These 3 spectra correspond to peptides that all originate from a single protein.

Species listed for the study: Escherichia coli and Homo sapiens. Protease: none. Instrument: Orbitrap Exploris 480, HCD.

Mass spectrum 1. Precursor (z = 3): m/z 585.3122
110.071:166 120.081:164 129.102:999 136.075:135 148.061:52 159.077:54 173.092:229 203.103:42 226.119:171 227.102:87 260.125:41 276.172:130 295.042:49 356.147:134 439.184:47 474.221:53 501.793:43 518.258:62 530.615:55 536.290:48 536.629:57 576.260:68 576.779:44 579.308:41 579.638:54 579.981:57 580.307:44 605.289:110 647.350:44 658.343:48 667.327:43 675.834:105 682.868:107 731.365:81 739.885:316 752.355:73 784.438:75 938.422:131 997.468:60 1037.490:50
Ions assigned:
imm. F	120.081
y1	148.061
b2	276.172
b9^2+	501.793
y5	518.258
y15^3+	536.290
y15^3+ isotope	536.629
p-18^3+	579.308
p-17^3+	579.638
y6	605.289
b12^2+	647.350
y13-17^2+	667.327
y13^2+	675.834
b13^2+	682.868
b14^2+	739.885
y7	752.355
y9	938.422
y10	1037.490
Best match: FKKGQKVGEFSGANKE, 99%

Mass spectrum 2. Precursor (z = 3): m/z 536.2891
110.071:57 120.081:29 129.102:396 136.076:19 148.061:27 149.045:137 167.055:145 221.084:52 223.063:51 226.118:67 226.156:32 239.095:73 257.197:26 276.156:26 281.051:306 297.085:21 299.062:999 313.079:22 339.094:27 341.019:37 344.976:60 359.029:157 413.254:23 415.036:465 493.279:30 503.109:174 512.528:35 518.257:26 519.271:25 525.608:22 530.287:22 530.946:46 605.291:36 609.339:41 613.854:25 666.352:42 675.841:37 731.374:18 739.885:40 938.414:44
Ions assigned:
imm. F	120.081
b2^2+	129.102
y1	148.061
b2	257.197
y2	276.156
int(GQKV)	413.254
b9-17^2+	493.279
y5	518.257
p-18^3+	530.287
y6	605.291
b12^2+	609.339
b13^2+	666.352
y13^2+	675.841
y14-17^2+	731.374
y14^2+	739.885
y9	938.414
Best match: KKGQKVGEFSGANKE, 99%

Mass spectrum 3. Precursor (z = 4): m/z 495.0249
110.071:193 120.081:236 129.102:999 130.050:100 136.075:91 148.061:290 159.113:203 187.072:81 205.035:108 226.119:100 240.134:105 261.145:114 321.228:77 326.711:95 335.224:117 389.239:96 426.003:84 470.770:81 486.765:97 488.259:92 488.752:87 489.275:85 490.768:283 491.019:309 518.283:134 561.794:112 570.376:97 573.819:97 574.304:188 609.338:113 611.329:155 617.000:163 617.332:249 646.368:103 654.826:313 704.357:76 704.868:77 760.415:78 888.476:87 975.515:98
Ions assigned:
imm. F	120.081
b2^2+	129.102
y1-18	130.050
y1	148.061
int(GE)	187.072
y2	261.145
b6-17^2+	326.711
b6^2+	335.224
y3	389.239
y9^2+	488.259
p-17^4+	490.768
p-17^4+ isotope	491.019
y4	518.283
y10^2+	561.794
b5	570.376
b11^2+	573.819
y16^3+	574.304
b12^2+	609.338
y17^3+	617.000
y17^3+ isotope	617.332
y5	646.368
y12^2+	654.826
y13^2+	704.357
y6	760.415
y8	888.476
y9	975.515
Best match: KKGQKVGEFSGANKEKLE, 99%

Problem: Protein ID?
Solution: Thioredoxin (TXN, P10599, Homo sapiens).

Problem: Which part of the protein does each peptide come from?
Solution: FKKGQKVGEFSGANKE (80-95), KKGQKVGEFSGANKE (81-95), KKGQKVGEFSGANKEKLE (81-98).

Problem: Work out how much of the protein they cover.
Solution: 19 of the 105 residues, or 18%.